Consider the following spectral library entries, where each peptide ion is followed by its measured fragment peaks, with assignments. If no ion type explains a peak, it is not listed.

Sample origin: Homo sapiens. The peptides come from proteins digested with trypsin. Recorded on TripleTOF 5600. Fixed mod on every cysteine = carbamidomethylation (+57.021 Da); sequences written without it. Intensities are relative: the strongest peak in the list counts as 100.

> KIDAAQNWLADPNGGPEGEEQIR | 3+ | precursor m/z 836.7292
x = 288.198 RelativeIntensity = 14 ion = y(2)
x = 300.168 RelativeIntensity = 14 ion = internal WL
x = 399.234 RelativeIntensity = 14 ion = y(3)-NH3
x = 416.265 RelativeIntensity = 14 ion = y(3)
x = 479.237 RelativeIntensity = 26 ion = y(8)++
x = 499.284 RelativeIntensity = 19 ion = b(5)
x = 632.801 RelativeIntensity = 14 ion = y(12)-H2O++
x = 633.296 RelativeIntensity = 35 ion = y(12)-NH3++
x = 641.803 RelativeIntensity = 73 ion = y(12)++
x = 656.348 RelativeIntensity = 17 ion = y(5)-H2O
x = 674.333 RelativeIntensity = 30 ion = y(5)
x = 724.350 RelativeIntensity = 24 ion = b(7)-NH3
x = 731.379 RelativeIntensity = 17 ion = y(6)
x = 741.385 RelativeIntensity = 49 ion = b(7)
x = 860.398 RelativeIntensity = 31 ion = y(7)
x = 899.469 RelativeIntensity = 16 ion = a(8)
x = 910.442 RelativeIntensity = 29 ion = b(8)-NH3
x = 927.470 RelativeIntensity = 55 ion = b(8)
x = 957.476 RelativeIntensity = 100 ion = y(8)
x = 1014.486 RelativeIntensity = 31 ion = y(9)
x = 1040.542 RelativeIntensity = 61 ion = b(9)
x = 1071.490 RelativeIntensity = 79 ion = y(10)
x = 1167.521 RelativeIntensity = 17 ion = y(11)-H2O
x = 1226.604 RelativeIntensity = 83 ion = b(11)
x = 1264.591 RelativeIntensity = 26 ion = y(12)-H2O
x = 1282.617 RelativeIntensity = 55 ion = y(12)
x = 1397.619 RelativeIntensity = 35 ion = y(13)
Match probability: 99%

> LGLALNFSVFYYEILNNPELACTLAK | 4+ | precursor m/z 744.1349
x = 86.094 RelativeIntensity = 32 ion = imm. L/I
x = 242.150 RelativeIntensity = 15 ion = internal GLA
x = 284.197 RelativeIntensity = 20 ion = b(3)
x = 340.187 RelativeIntensity = 18 ion = internal PEL
x = 355.233 RelativeIntensity = 21 ion = b(4)
x = 375.170 RelativeIntensity = 26 ion = internal CTL
x = 432.284 RelativeIntensity = 25 ion = y(4)
x = 501.773 RelativeIntensity = 22 ion = y(9)++
x = 565.325 RelativeIntensity = 27 ion = b(6)-NH3
x = 582.357 RelativeIntensity = 16 ion = b(6)
x = 592.305 RelativeIntensity = 39 ion = y(5)
x = 663.349 RelativeIntensity = 43 ion = y(6)
x = 776.432 RelativeIntensity = 100 ion = y(7)
x = 798.446 RelativeIntensity = 16 ion = b(8)-H2O
x = 816.449 RelativeIntensity = 23 ion = b(8)
x = 898.492 RelativeIntensity = 26 ion = b(9)-NH3
x = 915.530 RelativeIntensity = 21 ion = b(9)
x = 1002.537 RelativeIntensity = 61 ion = y(9)
x = 1045.581 RelativeIntensity = 18 ion = b(10)-NH3
x = 1116.555 RelativeIntensity = 22 ion = y(10)
x = 1225.670 RelativeIntensity = 18 ion = b(11)
x = 1230.596 RelativeIntensity = 26 ion = y(11)
Match probability: 99%